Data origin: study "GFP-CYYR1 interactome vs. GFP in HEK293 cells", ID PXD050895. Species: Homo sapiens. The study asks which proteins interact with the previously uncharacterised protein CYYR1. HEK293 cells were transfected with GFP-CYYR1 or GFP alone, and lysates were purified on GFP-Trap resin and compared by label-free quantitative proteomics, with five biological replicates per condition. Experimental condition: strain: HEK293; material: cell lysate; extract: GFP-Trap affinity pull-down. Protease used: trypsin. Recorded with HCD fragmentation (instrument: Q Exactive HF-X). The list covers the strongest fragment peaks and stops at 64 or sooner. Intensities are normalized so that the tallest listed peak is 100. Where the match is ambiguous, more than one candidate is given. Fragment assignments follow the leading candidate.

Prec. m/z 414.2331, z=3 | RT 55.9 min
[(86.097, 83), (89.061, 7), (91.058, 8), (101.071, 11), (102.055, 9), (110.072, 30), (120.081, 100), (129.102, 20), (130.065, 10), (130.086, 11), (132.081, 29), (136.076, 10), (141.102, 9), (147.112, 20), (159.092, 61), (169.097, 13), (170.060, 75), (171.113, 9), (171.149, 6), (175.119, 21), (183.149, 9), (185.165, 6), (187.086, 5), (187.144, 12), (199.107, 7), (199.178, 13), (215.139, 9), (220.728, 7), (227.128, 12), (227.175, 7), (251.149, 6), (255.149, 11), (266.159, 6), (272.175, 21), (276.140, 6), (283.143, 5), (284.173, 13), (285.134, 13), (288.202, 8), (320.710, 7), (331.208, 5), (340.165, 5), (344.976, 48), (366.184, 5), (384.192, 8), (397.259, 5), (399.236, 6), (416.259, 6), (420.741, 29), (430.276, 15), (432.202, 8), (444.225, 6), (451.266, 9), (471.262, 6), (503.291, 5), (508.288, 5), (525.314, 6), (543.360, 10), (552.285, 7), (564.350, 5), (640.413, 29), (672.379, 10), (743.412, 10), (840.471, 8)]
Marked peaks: 147.112 -> y_1+ +K | 284.173 -> y_2+ +H | 397.259 -> y_3+ +I | 525.314 -> y_4+ +Q | 672.379 -> y_5+ +F | 743.412 -> y_6+ +A | 840.471 -> y_7+ +P | 420.741 -> y_7++ | 471.262 -> y_8++ +T | 129.102 -> y_1-H2O+ | 130.086 -> y_1-NH3+ | 266.159 -> y_2-H2O+ | 508.288 -> y_4-NH3+ | 272.175 -> a_2+ | 141.102 -> internal PA-CO | 169.097 -> internal PA | 171.113 -> internal TP-CO | 187.144 -> internal IT-CO | 199.107 -> internal TP | 215.139 -> internal IT | 251.149 -> internal IH | 444.225 -> internal PAFQ | 86.097 -> imm(L/I) | 101.071 -> imm(Q) | 110.072 -> imm(H) | 120.081 -> imm(F) | 159.092 -> imm(W)
Leading candidate: WITPAFQIHK, probability 99%
Mass error: +0.8 ppm
Share of listed intensity explained: 54%
Backbone bonds with an ion: 8 of 9
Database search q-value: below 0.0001
Source protein: Dual specificity protein phosphatase 12 (DUSP12, Q9UNI6)
Residues: 312-321
Organism: Homo sapiens
Measured neutral mass: 1239.677 Da